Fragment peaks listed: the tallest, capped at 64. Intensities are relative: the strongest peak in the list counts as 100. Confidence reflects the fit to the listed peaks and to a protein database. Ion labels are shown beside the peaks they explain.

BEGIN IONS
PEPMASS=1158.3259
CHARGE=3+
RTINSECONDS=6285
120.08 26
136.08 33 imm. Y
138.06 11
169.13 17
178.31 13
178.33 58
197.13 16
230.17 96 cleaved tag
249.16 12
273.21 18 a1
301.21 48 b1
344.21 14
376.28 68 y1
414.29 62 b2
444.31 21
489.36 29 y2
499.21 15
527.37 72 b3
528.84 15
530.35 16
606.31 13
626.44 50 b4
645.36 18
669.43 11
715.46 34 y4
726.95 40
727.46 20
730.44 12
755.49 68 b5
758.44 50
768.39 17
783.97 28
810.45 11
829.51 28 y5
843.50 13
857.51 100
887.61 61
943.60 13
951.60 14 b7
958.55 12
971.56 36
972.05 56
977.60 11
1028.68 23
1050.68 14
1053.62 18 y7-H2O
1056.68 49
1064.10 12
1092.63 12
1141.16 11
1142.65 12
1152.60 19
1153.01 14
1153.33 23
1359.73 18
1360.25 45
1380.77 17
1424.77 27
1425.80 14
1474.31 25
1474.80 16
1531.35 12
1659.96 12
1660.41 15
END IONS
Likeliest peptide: (tmt)-ALLVEPVINSYLLAERDLYLENPEIK(tmt)
Conf.: probable, 90%
Runners-up: n/a
Modifications: a TMT 6/10/11-plex tag on the N-terminus and a TMT 6/10/11-plex tag on K26; Calculated mass: 3471.9635 Da; Matched intensity: 36%; Taxon: Homo sapiens; Neutral mass: 3471.956 Da

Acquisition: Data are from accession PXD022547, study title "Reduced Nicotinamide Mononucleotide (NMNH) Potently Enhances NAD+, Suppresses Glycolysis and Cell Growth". The sample under study is from Homo sapiens. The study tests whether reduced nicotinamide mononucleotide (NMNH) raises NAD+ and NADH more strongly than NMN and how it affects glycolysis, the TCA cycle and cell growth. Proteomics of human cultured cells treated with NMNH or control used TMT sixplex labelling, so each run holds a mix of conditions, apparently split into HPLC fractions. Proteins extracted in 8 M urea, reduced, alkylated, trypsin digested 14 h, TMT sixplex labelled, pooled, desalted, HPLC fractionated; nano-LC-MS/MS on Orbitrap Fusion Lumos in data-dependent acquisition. Experimental condition: material: cultured cells. Proteins were subjected to digestion with trypsin. For these measurements the instrument was Orbitrap Fusion Lumos and fragmentation was done by HCD.